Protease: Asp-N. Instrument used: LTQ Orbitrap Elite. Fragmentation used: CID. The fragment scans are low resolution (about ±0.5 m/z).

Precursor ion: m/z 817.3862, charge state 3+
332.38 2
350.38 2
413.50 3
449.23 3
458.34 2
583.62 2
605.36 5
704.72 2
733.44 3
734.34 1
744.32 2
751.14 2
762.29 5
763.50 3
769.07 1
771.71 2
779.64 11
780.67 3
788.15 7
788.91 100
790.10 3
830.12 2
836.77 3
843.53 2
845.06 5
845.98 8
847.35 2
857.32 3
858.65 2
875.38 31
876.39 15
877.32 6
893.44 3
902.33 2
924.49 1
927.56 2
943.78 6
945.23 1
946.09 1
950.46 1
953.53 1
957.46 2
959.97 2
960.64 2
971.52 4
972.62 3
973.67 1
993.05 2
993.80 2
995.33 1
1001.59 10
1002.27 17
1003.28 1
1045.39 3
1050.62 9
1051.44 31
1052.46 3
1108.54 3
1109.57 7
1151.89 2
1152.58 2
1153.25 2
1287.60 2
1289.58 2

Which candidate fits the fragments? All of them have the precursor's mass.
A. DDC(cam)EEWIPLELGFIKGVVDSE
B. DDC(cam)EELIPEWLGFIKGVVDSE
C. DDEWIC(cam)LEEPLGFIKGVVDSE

Answer: B
Totals of matched b and y ions: 12 for A, 16 for B and 11 for C.

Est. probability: 99%
Peak labels: 875.38 = b(7); 1051.44 = b(18)++; 876.39 = b(7) M+1; 779.64 = y(14)-H2O++; 1001.59 = b(17)++; 1050.62 = y(10); 762.29 = b(6); 605.36 = y(6); 845.06 = y(15)++; 449.23 = y(4); 857.32 = b(7)-H2O; 733.44 = y(7); 1108.54 = b(19)++; 744.32 = b(6)-H2O; 1287.60 = b(10); 734.34 = y(7) M+1